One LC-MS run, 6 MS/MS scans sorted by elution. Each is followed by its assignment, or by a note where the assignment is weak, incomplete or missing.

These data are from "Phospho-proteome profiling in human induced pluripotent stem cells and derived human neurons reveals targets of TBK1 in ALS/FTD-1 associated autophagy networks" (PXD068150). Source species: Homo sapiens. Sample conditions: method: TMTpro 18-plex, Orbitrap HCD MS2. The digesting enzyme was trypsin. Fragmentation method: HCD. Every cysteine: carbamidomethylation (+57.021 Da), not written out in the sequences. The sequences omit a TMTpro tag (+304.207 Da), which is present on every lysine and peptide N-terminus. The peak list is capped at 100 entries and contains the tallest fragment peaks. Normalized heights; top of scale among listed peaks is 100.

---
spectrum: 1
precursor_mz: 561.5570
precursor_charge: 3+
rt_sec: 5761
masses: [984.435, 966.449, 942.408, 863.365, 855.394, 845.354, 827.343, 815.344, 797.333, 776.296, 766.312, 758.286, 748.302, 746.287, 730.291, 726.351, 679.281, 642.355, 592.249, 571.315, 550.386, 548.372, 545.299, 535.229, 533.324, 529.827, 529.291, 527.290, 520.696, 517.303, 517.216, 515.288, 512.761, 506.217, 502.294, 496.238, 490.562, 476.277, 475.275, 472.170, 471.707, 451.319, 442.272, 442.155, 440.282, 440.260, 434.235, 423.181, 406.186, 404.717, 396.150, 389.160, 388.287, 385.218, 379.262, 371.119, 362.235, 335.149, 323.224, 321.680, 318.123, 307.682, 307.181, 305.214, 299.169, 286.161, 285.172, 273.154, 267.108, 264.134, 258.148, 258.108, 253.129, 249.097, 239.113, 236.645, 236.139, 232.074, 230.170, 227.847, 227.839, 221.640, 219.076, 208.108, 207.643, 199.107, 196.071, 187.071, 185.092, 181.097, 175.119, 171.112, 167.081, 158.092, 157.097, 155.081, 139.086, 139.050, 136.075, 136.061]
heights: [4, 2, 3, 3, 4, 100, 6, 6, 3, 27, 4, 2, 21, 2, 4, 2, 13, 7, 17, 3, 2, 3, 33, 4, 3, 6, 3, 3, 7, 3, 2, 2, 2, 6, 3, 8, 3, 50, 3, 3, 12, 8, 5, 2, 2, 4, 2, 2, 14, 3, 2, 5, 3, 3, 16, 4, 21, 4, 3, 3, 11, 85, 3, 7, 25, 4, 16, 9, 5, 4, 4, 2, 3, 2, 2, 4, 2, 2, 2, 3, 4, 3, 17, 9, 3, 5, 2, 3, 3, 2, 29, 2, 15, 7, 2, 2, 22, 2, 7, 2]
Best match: GNS[+79.9663]PPS[+79.9663]SGEACR
Conf.: probable
Mods: phosphorylation on S3 and phosphorylation on S6; Elemental formula: C54[13C]7H102N18[15N]2O29P2S; Neutral mass: 1681.649 Da
Peak assignments:
| m/z | ion |
|---|---|
| 158.09 | y1-NH3 |
| 175.12 | y1 |
| 187.07 | int. GE |
| 232.07 | int. AC |
| 258.11 | int. GEA |
| 305.21 | tag ion |
| 318.12 | y2-NH3 |
| 335.15 | y2 |
| 362.24 | b1 |
| 389.16 | y3-NH3 |
| 406.19 | y3 |
| 423.18 | y8-H3PO4²⁺ |
| 471.71 | y9-H3PO4²⁺ |
| 472.17 | y8²⁺ |
| 476.28 | b2 |
| 517.22 | y4-H2O |
| 520.70 | y9²⁺ |
| 535.23 | y4 |
| 545.30 | b3-H3PO4 |
| 592.25 | y5 |
| 642.36 | b4-H3PO4 |
| 679.28 | y6 |
| 748.30 | y7-H3PO4 |
| 845.35 | y8-H3PO4 |
| 942.41 | y9-H3PO4 |

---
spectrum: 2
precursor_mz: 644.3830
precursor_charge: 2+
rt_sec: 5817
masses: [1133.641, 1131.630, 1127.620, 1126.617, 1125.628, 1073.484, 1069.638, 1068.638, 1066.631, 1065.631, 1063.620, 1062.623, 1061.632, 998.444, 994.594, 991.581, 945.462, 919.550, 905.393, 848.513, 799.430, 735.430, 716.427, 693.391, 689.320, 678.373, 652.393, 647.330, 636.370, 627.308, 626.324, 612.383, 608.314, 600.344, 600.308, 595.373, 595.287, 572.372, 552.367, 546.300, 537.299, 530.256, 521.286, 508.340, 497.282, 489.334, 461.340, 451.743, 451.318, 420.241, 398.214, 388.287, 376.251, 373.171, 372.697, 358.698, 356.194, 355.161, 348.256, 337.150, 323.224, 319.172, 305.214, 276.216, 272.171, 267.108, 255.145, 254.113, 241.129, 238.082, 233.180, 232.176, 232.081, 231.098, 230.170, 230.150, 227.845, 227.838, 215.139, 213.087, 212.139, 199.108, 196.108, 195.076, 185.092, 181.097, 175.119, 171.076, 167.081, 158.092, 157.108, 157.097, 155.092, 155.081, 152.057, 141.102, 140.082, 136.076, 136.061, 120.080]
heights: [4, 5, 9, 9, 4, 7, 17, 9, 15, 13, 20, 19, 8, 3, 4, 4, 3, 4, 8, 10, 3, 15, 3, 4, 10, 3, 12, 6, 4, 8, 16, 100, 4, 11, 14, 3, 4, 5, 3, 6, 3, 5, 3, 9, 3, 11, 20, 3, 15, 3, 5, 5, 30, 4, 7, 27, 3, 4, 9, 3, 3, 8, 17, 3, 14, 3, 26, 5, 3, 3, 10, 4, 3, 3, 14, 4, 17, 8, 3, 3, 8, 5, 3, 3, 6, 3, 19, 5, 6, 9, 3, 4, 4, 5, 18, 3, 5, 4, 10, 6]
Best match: AIM[+15.9949]GSGK
Conf.: probable
Mods: oxidation on M3; Elemental formula: C43[13C]14H100N10[15N]4O16S; Neutral mass: 1286.751 Da
Peak assignments:
| m/z | ion |
|---|---|
| 305.21 | tag ion |
| 348.26 | a1 |
| 376.25 | b1 |
| 451.32 | y1 |
| 461.34 | a2 |
| 489.33 | b2 |
| 508.34 | y2 |
| 572.37 | b3-CH4SO |
| 595.37 | y3 |
| 612.38 | parent-CH4SO²⁺ |
| 636.37 | b3 |
| 652.39 | y4 |
| 693.39 | b4 |
| 716.43 | b5-CH4SO |
| 735.43 | y5-CH4SO |
| 799.43 | y5 |
| 848.51 | y6-CH4SO |

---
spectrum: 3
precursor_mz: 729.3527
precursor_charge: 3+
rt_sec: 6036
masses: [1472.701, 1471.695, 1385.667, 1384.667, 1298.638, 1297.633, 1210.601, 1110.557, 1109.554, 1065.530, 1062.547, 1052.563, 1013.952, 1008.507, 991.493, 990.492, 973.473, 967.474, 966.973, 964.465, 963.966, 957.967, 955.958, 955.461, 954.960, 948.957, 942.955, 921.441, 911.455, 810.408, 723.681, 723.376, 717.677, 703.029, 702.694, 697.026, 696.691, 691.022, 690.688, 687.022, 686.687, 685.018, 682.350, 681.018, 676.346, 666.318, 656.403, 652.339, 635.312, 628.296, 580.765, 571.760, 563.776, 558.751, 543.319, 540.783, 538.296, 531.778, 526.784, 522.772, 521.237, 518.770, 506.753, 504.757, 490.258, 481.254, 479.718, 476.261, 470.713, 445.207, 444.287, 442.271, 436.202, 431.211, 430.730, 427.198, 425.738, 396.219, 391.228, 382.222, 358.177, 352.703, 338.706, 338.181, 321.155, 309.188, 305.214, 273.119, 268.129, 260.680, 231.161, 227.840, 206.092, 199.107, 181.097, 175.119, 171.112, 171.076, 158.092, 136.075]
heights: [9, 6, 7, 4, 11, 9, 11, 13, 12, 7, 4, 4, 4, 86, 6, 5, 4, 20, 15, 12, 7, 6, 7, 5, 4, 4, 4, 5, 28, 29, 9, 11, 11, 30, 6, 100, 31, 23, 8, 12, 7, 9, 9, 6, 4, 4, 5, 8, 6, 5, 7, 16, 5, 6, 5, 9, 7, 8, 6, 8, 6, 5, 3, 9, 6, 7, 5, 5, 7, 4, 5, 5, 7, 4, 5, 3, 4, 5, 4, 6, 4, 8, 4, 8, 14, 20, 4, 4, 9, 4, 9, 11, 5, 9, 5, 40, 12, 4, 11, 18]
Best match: RSS[+79.9663]SSSTTPTSANSLYR
Conf.: likely
Other candidates: RS[+79.9663]SSSSTTPTSANSLYR - unlikely
The site of the modification is ambiguous.
Neutral mass: 2185.036 Da
Peak assignments (first sequence):
| m/z | ion |
|---|---|
| 136.08 | immonium Y |
| 158.09 | y1-NH3 |
| 171.11 | int. TP-CO |
| 175.12 | y1 |
| 181.10 | int. TP-H2O |
| 199.11 | int. TP |
| 231.16 | b1²⁺ |
| 273.12 | int. SAN |
| 305.21 | tag ion |
| 309.19 | b3-H3PO4²⁺ |
| 321.16 | y2-NH3 |
| 338.18 | y2 |
| 352.70 | b4-H3PO4²⁺ |
| 358.18 | b3²⁺ |
| 396.22 | b5-H3PO4²⁺ |
| 436.20 | b5-H2O²⁺ |
| 445.21 | b5²⁺ |
| 479.72 | b6-H2O²⁺ |
| 490.26 | b7-H3PO4²⁺ |
| 504.76 | y9²⁺ |
| 538.30 | y4 |
| 540.78 | b8-H3PO4²⁺ |
| 580.77 | b8-H2O²⁺ |
| 635.31 | y5-NH3 |
| 652.34 | y5 |
| 696.69 | parent-H3PO4³⁺ |
| 723.38 | y6 |
| 810.41 | y7 |
| 911.46 | y8 |
| 990.49 | y9-H2O |
| 991.49 | y9-H2O+i |
| 1008.51 | y9 |
| 1109.55 | y10 |
| 1110.56 | y10+i |
| 1210.60 | y11 |
| 1297.63 | y12 |
| 1298.64 | y12+i |
| 1384.67 | y13 |
| 1385.67 | y13+i |
| 1471.70 | y14 |
| 1472.70 | y14+i |

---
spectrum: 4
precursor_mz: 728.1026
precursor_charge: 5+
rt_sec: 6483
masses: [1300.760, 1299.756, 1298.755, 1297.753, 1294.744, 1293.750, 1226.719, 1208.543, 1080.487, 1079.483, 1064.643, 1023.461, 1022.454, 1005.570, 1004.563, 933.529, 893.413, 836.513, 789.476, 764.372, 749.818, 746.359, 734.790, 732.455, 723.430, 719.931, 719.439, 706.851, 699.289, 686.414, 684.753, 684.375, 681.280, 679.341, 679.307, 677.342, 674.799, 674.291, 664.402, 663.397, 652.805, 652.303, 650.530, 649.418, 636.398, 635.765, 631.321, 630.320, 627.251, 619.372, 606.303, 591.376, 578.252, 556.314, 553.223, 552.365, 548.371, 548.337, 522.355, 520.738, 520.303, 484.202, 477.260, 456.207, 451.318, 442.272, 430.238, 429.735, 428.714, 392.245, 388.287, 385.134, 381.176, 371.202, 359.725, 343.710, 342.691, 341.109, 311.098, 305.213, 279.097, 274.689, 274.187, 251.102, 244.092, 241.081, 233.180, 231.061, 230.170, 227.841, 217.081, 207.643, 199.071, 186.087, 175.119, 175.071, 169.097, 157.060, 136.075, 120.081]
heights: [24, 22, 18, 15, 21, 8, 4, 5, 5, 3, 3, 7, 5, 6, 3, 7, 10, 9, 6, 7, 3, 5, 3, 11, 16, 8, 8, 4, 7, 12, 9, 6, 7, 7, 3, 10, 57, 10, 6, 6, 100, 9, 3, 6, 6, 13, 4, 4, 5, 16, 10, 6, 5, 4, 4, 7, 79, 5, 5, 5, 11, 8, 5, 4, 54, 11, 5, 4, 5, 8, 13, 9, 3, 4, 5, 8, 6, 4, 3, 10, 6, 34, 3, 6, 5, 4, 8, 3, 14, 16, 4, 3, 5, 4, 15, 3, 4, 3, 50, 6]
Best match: HNQGDS[+79.9663]DDDVEETHPM[+15.9949]DGNDSDYDPK
Conf.: probable
Mods: phosphorylation on S6 and oxidation on M16; Elemental formula: C132[13C]14H217N36[15N]4O64PS; Neutral mass: 3635.477 Da
Peak assignments:
| m/z | ion |
|---|---|
| 136.08 | immonium Y |
| 274.69 | y2²⁺ |
| 305.21 | tag ion |
| 342.69 | b3²⁺ |
| 371.20 | b4²⁺ |
| 428.71 | b5²⁺ |
| 442.27 | b1 |
| 451.32 | y1 |
| 520.74 | b7-H3PO4²⁺ |
| 548.37 | y2 |
| 556.31 | b2 |
| 578.25 | b8-H3PO4²⁺ |
| 635.77 | b9-H3PO4²⁺ |
| 663.40 | y3 |
| 684.38 | b3 |
| 684.75 | b9²⁺ |
| 749.82 | b11-H3PO4²⁺ |
Probable second peptide in the scan: SQVISNAK (2+, m/z 727.94): b2 520.30, y2 522.36, b3 619.37, y3 636.40, y4 723.43, b4 732.46, y5 836.51, b6 933.53, b7 1004.56

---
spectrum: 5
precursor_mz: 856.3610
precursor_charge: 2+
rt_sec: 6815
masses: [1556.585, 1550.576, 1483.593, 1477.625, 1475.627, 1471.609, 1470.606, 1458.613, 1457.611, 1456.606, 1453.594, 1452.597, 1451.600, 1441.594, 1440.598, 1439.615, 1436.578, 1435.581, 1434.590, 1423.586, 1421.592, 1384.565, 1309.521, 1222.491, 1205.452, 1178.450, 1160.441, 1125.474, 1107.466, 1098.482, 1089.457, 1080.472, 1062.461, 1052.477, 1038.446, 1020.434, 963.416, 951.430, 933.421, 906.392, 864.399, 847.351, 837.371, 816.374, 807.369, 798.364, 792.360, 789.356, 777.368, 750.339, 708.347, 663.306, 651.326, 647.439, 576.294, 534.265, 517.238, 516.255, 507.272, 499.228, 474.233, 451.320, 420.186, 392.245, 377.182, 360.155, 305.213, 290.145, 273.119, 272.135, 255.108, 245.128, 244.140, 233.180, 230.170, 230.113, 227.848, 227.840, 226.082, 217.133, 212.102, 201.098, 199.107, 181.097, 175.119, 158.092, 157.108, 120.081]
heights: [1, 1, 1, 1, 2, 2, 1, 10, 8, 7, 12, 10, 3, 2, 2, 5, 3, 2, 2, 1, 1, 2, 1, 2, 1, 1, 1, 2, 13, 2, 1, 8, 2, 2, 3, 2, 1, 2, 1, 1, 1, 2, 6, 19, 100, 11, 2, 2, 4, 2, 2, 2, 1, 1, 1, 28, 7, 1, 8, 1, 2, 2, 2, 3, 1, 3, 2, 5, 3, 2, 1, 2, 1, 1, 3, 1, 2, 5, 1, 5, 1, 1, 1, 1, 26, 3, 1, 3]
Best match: SDSGGS[+79.9663]SSEPFDR
Conf.: confident
Mods: phosphorylation on S6; Elemental formula: C60[13C]7H104N17[15N]2O31P; Neutral mass: 1710.707 Da
Peak assignments:
| m/z | ion |
|---|---|
| 120.08 | immonium F |
| 157.11 | y1-H2O |
| 158.09 | y1-NH3 |
| 175.12 | y1 |
| 217.13 | int. PF-CO |
| 245.13 | int. PF |
| 272.14 | y2-H2O |
| 273.12 | y2-NH3 |
| 290.15 | y2 |
| 305.21 | tag ion |
| 360.16 | int. PFD |
| 392.25 | b1 |
| 420.19 | y3-NH3 |
| 507.27 | b2 |
| 516.26 | y4-H2O |
| 517.24 | y4-NH3 |
| 534.27 | y4 |
| 576.29 | b3-H2O |
| 651.33 | b4 |
| 663.31 | y5 |
| 708.35 | b5 |
| 750.34 | y6 |
| 777.37 | b6-H3PO4 |
| 807.37 | parent-H3PO4²⁺ |
| 837.37 | y7 |
| 847.35 | parent-H2O²⁺ |
| 864.40 | b7-H3PO4 |
| 906.39 | y8-H3PO4 |
| 951.43 | b8-H3PO4 |
| 963.42 | y9-H3PO4 |
| 1020.43 | y10-H3PO4 |
| 1080.47 | b9-H3PO4 |
| 1107.47 | y11-H3PO4 |
| 1160.44 | b9-H2O |
| 1178.45 | b9 |
| 1205.45 | y11 |
| 1222.49 | y12-H3PO4 |
| 1439.62 | b12-H3PO4 |

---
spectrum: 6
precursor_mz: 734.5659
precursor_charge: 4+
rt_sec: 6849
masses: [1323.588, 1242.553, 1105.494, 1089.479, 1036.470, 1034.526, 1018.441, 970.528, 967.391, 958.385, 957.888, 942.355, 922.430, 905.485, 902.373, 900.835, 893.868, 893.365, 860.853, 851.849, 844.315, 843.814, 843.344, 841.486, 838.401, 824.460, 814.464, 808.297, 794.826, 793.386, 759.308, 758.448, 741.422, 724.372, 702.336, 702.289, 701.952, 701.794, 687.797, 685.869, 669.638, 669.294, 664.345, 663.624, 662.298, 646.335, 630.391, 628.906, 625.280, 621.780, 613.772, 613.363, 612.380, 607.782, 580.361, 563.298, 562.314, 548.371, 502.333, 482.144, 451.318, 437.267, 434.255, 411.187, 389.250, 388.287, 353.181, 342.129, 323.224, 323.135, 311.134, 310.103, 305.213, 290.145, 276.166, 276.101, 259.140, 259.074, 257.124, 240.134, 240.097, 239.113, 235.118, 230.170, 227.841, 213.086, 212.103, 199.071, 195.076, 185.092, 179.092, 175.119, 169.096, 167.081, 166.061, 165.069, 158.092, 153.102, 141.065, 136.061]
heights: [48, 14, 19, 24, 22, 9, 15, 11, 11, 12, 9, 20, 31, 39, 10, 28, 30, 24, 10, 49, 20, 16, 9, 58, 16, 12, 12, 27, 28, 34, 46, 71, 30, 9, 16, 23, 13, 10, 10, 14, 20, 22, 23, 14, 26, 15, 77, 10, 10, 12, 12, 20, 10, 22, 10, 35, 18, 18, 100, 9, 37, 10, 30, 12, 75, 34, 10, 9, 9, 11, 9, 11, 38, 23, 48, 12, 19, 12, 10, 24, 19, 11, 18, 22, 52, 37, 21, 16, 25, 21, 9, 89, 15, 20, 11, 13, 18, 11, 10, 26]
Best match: EETEENS[+79.9663]HCDANTEM[+15.9949]QQILTR
Conf.: confident
Mods: phosphorylation on S7 and oxidation on M15; Elemental formula: C107[13C]7H185N32[15N]2O50PS2; Neutral mass: 2934.234 Da
Peak assignments:
| m/z | ion |
|---|---|
| 158.09 | y1-NH3 |
| 175.12 | y1 |
| 257.12 | int. QQ |
| 259.14 | y2-NH3 |
| 276.10 | int. M[+15.9949]Q |
| 276.17 | y2 |
| 305.21 | tag ion |
| 389.25 | y3 |
| 434.26 | b1 |
| 502.33 | y4 |
| 563.30 | b2 |
| 612.38 | y5-H2O |
| 613.36 | y5-NH3 |
| 621.78 | b8-H3PO4²⁺ |
| 630.39 | y5 |
| 646.34 | b3-H2O |
| 664.35 | b3 |
| 701.79 | b9-H3PO4²⁺ |
| 741.42 | y6-NH3 |
| 758.45 | y6 |
| 759.31 | b10-H3PO4²⁺ |
| 793.39 | b4 |
| 794.83 | b11-H3PO4²⁺ |
| 808.30 | b10²⁺ |
| 841.49 | y7-CH4SO |
| 843.81 | b11²⁺ |
| 844.32 | b11²⁺+i |
| 851.85 | b12-H3PO4²⁺ |
| 900.84 | b12²⁺ |
| 902.37 | b13-H3PO4²⁺ |
| 905.49 | y7 |
| 922.43 | b5 |
| 942.36 | b13-H2O²⁺ |
| 970.53 | y8-CH4SO |
| 1034.53 | y8 |
| 1036.47 | b6 |
| 1105.49 | b7-H3PO4 |
| 1242.55 | b8-H3PO4 |